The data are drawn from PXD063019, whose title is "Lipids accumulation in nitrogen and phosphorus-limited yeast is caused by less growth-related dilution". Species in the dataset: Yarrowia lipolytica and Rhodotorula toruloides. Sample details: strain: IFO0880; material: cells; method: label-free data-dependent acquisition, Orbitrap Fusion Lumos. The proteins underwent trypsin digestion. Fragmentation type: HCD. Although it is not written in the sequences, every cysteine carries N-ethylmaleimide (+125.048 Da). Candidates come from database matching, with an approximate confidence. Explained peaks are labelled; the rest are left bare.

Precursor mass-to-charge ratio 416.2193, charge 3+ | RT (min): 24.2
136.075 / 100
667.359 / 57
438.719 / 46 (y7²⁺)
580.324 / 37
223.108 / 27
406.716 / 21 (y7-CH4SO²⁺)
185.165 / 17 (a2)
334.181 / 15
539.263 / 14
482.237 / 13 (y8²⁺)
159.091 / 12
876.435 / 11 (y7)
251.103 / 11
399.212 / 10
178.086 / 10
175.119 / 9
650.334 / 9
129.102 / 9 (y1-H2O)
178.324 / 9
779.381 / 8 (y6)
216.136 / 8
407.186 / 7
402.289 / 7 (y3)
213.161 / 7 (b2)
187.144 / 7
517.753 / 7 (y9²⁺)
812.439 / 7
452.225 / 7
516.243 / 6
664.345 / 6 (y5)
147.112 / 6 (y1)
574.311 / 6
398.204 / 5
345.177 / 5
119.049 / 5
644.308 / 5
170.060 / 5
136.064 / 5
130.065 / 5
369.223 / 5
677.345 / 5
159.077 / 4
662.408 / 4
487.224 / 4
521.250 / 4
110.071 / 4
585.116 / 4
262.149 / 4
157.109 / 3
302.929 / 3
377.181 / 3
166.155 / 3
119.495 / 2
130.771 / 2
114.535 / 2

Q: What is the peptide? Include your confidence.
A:
- VLASPDM(+15.99)DVRK - almost certain, 99%

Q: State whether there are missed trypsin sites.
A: Missed sites: 1, after R10.

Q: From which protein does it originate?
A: Coatomer subunit beta (RHTO0S_03e13058g, A0A061AVL1, Rhodotorula toruloides), residues 333 to 343 (not unique: other genes encoding it, 2).

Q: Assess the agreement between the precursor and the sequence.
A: The theoretical m/z is 416.2202, which gives an error of -2.1 ppm.